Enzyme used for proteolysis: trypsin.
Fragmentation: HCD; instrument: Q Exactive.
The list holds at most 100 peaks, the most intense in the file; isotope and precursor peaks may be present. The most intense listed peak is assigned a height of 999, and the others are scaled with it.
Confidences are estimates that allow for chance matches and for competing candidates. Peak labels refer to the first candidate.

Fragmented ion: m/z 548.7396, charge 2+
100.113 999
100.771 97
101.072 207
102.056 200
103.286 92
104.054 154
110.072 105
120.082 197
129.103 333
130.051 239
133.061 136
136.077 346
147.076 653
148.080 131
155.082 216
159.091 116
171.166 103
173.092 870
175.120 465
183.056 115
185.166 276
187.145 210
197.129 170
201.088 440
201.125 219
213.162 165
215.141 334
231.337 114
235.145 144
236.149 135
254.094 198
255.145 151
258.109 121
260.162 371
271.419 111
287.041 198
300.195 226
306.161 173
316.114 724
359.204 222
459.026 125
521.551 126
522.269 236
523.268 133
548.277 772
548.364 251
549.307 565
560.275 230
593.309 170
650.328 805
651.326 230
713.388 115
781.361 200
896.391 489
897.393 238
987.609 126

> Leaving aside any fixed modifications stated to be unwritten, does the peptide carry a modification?
Nope.

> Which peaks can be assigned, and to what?
* 175.120 = y1 +R
* 359.204 = y3 +SP
* 522.269 = y4 +Y
* 593.309 = y5 +A
* 650.328 = y6 +G
* 781.361 = y7 +M
* 896.391 = y8 +D
* 201.088 = b2 +AE
* 316.114 = b3 +D
* 255.145 = y2-NH3
* 173.092 = a2
* 102.056 = immonium E
* 104.054 = immonium M
* 136.077 = immonium Y
* 523.268 = y4 M+1
* 651.326 = y6 M+1
* 897.393 = y8 M+1

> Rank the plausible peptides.
  AEDMGAYSPR, probability 99%